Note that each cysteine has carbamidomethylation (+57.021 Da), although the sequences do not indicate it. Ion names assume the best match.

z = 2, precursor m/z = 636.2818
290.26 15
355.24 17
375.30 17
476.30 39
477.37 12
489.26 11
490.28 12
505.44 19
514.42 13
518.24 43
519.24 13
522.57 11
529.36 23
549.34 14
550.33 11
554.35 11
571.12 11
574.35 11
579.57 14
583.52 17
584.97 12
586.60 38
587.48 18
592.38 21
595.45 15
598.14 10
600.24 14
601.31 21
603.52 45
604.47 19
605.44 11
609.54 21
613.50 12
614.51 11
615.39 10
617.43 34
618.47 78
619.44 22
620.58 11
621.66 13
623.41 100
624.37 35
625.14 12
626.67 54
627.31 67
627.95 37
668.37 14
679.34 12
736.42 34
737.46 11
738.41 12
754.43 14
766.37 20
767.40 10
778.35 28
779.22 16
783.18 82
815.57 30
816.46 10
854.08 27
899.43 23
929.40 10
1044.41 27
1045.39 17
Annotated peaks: y2+ = 290.26, y4+ = 476.30, y5+ = 623.41, y6+ = 736.42, y7+ = 899.43, y8++ = 514.42, b3-H2O+ = 355.24, b4-H2O+ = 518.24, b6-H2O+ = 778.35, precursor-H2O++ = 627.31, y4+ iso1 = 477.37, y5+ iso1 = 624.37, y6+ iso1 = 737.46, b6-H2O+ iso1 = 779.22
Sequence: EDQYIM[+15.9949]SVDR (secure, 99%)
Modified residues: oxidation on M6
Chemical formula: C52H82N14O21S
Calculated mass: 1270.5500 Da
Error: -0.7 ppm
Cleavages seen: 6 of 9
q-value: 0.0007
Observed mass: 1270.549 Da

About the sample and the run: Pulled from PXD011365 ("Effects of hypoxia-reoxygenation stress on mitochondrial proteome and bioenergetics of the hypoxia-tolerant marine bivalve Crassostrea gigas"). Sample source (organism): Magallana gigas. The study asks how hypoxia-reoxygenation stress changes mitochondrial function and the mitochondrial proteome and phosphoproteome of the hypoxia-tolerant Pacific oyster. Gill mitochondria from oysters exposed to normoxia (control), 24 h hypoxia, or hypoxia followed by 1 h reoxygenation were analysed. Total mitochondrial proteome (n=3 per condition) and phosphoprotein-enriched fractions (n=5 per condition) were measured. Recorded for this sample: material: gill mitochondria; extract: phosphoprotein-enriched mitochondrial proteins. The digest was prepared with trypsin. Expect fragment mass errors of up to 0.5 m/z.